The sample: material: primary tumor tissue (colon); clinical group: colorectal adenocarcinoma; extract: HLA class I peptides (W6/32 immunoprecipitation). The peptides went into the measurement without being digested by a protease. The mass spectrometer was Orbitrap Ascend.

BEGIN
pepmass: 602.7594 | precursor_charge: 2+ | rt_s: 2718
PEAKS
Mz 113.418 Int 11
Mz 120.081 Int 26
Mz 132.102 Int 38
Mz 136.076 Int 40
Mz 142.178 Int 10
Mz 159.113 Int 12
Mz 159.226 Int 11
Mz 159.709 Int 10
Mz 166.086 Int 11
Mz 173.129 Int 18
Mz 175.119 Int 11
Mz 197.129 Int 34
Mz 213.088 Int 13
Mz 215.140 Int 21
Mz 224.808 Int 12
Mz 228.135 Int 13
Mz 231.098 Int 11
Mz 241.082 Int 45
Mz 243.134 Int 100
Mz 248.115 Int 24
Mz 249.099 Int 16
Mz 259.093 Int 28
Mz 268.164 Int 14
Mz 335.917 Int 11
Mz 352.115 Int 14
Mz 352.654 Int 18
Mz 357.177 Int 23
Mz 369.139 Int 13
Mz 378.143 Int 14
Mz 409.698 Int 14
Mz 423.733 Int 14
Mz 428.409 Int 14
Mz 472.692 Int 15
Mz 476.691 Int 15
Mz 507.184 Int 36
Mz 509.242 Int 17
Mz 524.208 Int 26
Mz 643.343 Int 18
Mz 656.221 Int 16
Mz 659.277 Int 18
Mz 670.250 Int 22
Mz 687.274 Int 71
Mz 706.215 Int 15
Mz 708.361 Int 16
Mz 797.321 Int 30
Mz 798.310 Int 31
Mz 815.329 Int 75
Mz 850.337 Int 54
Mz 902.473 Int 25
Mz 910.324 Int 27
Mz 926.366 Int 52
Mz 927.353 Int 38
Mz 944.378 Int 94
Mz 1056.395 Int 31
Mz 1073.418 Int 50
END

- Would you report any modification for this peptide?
  Negative.

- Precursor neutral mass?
  1203.504 Da, the result of (m/z minus 1.00728) times 2.

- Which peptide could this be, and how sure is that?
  {"QHEEYQEEL": "firm, 99%"}

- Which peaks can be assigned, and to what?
  m/z 243.134: y2-H2O
m/z 944.378: b7
m/z 815.329: b6
m/z 687.274: b5
m/z 926.366: b7-H2O
m/z 1073.418: b8
m/z 241.082: int EE-H2O
m/z 136.076: Y immonium
m/z 132.102: y1
m/z 927.353: b7-NH3
m/z 507.184: b4-NH3
m/z 1056.395: b8-NH3
m/z 798.310: b6-NH3
m/z 797.321: b6-H2O
m/z 259.093: int EE
m/z 524.208: b4
m/z 248.115: b2-H2O
m/z 670.250: b5-NH3
m/z 659.277: a5
m/z 249.099: b2-NH3
m/z 472.692: b7(2+)
m/z 378.143: b3-NH3
m/z 231.098: int EE-CO

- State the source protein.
  Hsp70-binding protein 1 (HSPBP1, Q9NZL4), residues 330 to 338.

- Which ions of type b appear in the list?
  b4, b5, b6, b7 and b8.